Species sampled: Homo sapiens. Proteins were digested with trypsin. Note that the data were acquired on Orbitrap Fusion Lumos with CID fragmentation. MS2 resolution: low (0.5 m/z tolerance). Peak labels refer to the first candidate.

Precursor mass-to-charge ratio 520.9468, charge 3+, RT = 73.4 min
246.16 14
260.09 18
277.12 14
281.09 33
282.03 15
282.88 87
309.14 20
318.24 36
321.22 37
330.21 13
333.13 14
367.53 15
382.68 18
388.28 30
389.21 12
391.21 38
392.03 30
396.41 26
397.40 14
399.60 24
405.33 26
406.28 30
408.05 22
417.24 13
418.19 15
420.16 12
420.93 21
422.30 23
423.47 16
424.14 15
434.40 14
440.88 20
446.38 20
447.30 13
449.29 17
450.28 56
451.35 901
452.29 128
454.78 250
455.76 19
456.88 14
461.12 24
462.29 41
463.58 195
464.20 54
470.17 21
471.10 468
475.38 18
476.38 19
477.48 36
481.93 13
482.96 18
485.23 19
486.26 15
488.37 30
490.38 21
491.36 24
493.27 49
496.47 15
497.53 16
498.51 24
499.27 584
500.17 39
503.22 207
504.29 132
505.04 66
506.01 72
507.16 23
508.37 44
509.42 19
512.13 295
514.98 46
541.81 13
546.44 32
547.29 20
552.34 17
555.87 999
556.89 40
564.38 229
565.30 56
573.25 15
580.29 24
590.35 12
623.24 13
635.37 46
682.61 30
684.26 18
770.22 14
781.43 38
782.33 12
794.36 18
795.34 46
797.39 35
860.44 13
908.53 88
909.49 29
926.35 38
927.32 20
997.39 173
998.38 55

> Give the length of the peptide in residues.
Its length is 8 residues.

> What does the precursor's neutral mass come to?
1559.819 Da, which is the difference m/z − 1.00728 multiplied by 3.

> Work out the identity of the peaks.
ion	m/z
y2++	282.88
y1	451.35
y1 M+1	452.29
b5-H2O++	454.78
b5++	463.58
b6++	499.27
b7++	555.87
y2	564.38
y2 M+1	565.30
y3	635.37
b4	797.39
b5	926.35
b5 M+1	927.32
b6	997.39
b6 M+1	998.38

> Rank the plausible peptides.
[TMTpro]-C[Methylthio]DDLEALK[TMTpro] - confident

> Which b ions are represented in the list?
b4, b5, b6 and b7.